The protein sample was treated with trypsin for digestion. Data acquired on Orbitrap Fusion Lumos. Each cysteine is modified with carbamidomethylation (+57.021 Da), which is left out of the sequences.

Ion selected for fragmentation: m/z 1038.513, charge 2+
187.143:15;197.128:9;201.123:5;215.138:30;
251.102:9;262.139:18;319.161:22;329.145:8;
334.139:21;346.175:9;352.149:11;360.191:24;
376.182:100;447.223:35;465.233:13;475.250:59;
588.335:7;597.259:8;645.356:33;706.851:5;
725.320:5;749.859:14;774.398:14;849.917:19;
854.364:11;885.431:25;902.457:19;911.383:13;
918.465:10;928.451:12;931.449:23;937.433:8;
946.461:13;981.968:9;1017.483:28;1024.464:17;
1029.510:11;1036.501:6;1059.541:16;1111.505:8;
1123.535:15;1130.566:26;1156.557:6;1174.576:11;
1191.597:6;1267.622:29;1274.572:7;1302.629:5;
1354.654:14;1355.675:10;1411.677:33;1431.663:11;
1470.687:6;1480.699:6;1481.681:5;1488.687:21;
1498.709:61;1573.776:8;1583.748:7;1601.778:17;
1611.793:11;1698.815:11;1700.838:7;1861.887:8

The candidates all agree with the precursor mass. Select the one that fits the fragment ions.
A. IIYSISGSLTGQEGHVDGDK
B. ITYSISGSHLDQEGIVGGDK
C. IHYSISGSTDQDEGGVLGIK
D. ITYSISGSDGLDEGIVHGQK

ITYSISGSHLDQEGIVGGDK, labeled B. b and y ions matched in the spectrum: 3 for A, 31 for B, 3 for C and 13 for D.

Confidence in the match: 0.99
Explained peaks: 262.139 (y2); 319.161 (y3); 376.182 (y4); 475.250 (y5); 588.335 (y6); 645.356 (y7); 774.398 (y8); 902.457 (y9); 1017.483 (y10); 1130.566 (y11); 1267.622 (y12); 1354.654 (y13); 1411.677 (y14); 1498.709 (y15); 749.859 (y15^2); 1611.793 (y16); 1698.815 (y17); 849.917 (y17^2); 1861.887 (y18); 931.449 (y18^2); 981.968 (y19^2); 215.138 (b2); 465.233 (b4); 946.461 (b9); 1059.541 (b10); 1174.576 (b11); 1302.629 (b12); 1431.663 (b13); 1488.687 (b14); 1601.778 (b15); 1700.838 (b16); 885.431 (y9-17); 1480.699 (y15-18); 1481.681 (y15-17); 197.128 (b2-18); 360.191 (b3-18); 447.223 (b4-18); 928.451 (b9-18); 1156.557 (b11-18); 1470.687 (b14-18); 187.143 (a2); 918.465 (a9); 1573.776 (a15); 1029.510 (p-18^2); 201.123 (internal-SI); 251.102 (internal-YS); 329.145 (internal-VGGD); 334.139 (internal-TYS-18); 352.149 (internal-TYS)